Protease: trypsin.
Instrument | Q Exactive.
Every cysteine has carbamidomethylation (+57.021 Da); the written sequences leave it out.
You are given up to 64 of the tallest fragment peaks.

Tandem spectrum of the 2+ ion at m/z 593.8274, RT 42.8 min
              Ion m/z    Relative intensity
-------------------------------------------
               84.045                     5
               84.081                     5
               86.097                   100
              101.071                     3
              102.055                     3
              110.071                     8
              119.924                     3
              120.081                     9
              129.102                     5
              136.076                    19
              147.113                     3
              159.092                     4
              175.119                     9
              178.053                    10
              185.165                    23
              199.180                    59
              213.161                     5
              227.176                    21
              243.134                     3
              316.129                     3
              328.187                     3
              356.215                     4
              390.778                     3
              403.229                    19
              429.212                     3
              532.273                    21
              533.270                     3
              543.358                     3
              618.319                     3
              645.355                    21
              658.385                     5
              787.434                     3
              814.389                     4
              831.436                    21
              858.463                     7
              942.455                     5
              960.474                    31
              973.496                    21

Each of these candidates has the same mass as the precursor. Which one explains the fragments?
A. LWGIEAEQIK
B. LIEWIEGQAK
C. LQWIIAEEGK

Answer: B
Series b and y, matched ions: 1 for A, 8 for B and 1 for C.

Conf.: 99%
Labelled peaks:
- 84.045: imm(E-18)
- 84.081: imm(K-17)
- 86.097: imm(L/I)
- 101.071: imm(Q)
- 102.055: imm(E)
- 129.102: y1-18
- 147.113: y1
- 159.092: imm(W)
- 199.180: a2
- 227.176: b2
- 243.134: internal IE
- 316.129: internal EW
- 356.215: b3
- 403.229: y4
- 429.212: internal IEW
- 532.273: y5
- 645.355: y6
- 831.436: y7
- 942.455: y8-18
- 960.474: y8